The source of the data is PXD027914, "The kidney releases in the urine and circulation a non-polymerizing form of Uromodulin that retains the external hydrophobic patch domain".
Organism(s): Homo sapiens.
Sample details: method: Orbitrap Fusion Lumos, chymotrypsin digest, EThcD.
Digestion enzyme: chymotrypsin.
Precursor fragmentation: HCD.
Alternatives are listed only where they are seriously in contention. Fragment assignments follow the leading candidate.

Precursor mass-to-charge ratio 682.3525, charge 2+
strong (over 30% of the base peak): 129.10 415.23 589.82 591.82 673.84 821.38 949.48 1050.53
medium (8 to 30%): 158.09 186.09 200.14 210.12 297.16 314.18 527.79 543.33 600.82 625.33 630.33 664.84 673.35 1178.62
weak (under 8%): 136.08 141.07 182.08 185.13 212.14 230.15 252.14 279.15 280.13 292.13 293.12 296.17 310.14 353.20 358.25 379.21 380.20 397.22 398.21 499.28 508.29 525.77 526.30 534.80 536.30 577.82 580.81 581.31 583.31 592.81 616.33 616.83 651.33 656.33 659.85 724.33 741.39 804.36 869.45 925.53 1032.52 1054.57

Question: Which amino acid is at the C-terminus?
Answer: Tyrosine (Y)

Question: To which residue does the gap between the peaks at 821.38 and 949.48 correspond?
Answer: The gap equals 128.10 and corresponds to lysine (K), which has a residue mass of 128.09.

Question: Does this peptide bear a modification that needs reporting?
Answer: No modification to report.

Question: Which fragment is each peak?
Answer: 182.08 -> y1 +Y, 310.14 -> y2 +Q, 724.33 -> y5 +REE, 821.38 -> y6 +P, 949.48 -> y7 +K, 1050.53 -> y8 +T, 525.77 -> y8++, 1178.62 -> y9 +K, 589.82 -> y9++, 625.33 -> y10++ +A, 186.09 -> b2 +NA, 314.18 -> b3 +K, 415.23 -> b4 +T, 543.33 -> b5 +K, 925.53 -> b8 +PRE, 1054.57 -> b9 +E, 527.79 -> b9++, 591.82 -> b10++ +Q, 292.13 -> y2-H2O, 293.12 -> y2-NH3, 804.36 -> y6-NH3, 1032.52 -> y8-H2O, 580.81 -> y9-H2O++, 581.31 -> y9-NH3++, 616.33 -> y10-H2O++, 616.83 -> y10-NH3++, 296.17 -> b3-H2O, 297.16 -> b3-NH3, 397.22 -> b4-H2O, 398.21 -> b4-NH3, 526.30 -> b5-NH3, 583.31 -> b10-NH3++, 158.09 -> a2, 673.35 -> parent-H2O++, 673.84 -> parent-NH3++, 200.14 -> int AK, 212.14 -> int KT-H2O, 230.15 -> int KT, 358.25 -> int KTK, 136.08 -> Y immonium

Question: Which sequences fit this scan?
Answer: NAKTKPREEQY (confidence 0.99)

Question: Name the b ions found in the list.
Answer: b2, b3, b4, b5, b8, b9 and b10.

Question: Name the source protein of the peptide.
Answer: Immunoglobulin gamma-1 heavy chain (P0DOX5), residues 288 to 298; the same sequence is also encoded elsewhere (other genes: 2).

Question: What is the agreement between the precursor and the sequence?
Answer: The calculated m/z equals 682.3519; accordingly, the error equals +0.9 ppm.